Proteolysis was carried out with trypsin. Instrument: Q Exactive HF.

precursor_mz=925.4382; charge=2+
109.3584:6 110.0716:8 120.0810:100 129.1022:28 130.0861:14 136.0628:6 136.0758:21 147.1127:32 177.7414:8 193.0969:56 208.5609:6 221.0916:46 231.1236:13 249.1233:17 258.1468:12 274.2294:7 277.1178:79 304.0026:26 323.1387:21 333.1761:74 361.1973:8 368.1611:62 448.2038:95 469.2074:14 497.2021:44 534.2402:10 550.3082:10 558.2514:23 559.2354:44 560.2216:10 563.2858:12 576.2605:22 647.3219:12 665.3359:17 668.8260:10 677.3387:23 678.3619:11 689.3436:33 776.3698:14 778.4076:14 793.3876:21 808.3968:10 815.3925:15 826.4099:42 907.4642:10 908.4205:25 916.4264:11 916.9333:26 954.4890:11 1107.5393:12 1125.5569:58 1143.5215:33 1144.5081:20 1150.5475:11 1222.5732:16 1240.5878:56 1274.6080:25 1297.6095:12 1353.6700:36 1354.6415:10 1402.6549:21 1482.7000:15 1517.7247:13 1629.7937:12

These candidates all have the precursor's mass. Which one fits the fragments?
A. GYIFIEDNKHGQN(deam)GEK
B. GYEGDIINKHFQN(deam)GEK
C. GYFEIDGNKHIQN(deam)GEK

Chosen: C (GYFEIDGNKHIQN(deam)GEK). Matches (b and y ions) = 10 for A, 10 for B and 20 for C.

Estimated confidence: 99%
Annotated peaks:
imm H	110.0716
imm F	120.0810
y1-H2O	129.1022
y1-NH3	130.0861
imm Y	136.0758
y1	147.1127
a2	193.0969
b2	221.0916
internal FE-CO	249.1233
y2-H2O	258.1468
internal FE	277.1178
y3	333.1761
b3	368.1611
y4	448.2038
a4	469.2074
b4	497.2021
y5-H2O	558.2514
y5-NH3	559.2354
y10^2	563.2858
y5	576.2605
y12-NH3^2	668.8260
y12^2	677.3387
y6	689.3436
y7-H2O	808.3968
y14^2	815.3925
y7	826.4099
prec-H2O^2	916.4264
prec-NH3^2	916.9333
y8	954.4890
y10-H2O	1107.5393
y10	1125.5569
b10-H2O	1143.5215
b10-NH3	1144.5081
y11-H2O	1222.5732
y11	1240.5878
b11	1274.6080
y12	1353.6700
b12	1402.6549
y13	1482.7000
y14	1629.7937